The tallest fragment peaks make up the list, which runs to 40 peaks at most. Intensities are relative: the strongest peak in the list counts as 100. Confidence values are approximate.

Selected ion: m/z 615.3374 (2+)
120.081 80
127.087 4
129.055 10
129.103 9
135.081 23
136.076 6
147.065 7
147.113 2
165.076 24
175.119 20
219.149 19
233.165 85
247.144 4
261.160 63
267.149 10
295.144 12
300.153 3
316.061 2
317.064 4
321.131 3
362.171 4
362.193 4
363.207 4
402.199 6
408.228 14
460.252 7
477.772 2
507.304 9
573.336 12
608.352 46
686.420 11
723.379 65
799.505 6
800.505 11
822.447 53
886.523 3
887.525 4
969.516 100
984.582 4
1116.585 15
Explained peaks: immonium F (120.08), y1 (175.12), int(FV-CO) (219.15), a2 (233.17), int(FV) (247.14), b2 (261.16), int(FF-CO) (267.15), int(FF) (295.14), int(FVD) (362.17), y6++ (362.19), b3 (408.23), y5 (608.35), b6 (723.38), y7 (822.45), y8 (969.52), y9 (1116.59)
Best candidate: LFFVDTGFKR
Match probability: 99%
Modified residues: none
Molecular formula: C60H88N14O14
Theoretical neutral mass: 1228.6604 Da
Precursor mass error: -0.2 ppm
Cleavages seen: 7 of 9
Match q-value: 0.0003
Species: Mus musculus
Precursor neutral mass: 1228.660 Da
Residues the ladder does not order: G7-K9

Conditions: The sample derives from Mus musculus. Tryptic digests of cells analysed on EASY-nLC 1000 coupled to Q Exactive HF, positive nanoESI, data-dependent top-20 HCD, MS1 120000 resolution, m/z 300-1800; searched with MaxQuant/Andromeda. Proteolysis was carried out with trypsin. The mass spectrometer used for acquisition was Q Exactive HF. Fragment m/z values are singly charged equivalents where a charge could be assigned, and as recorded otherwise.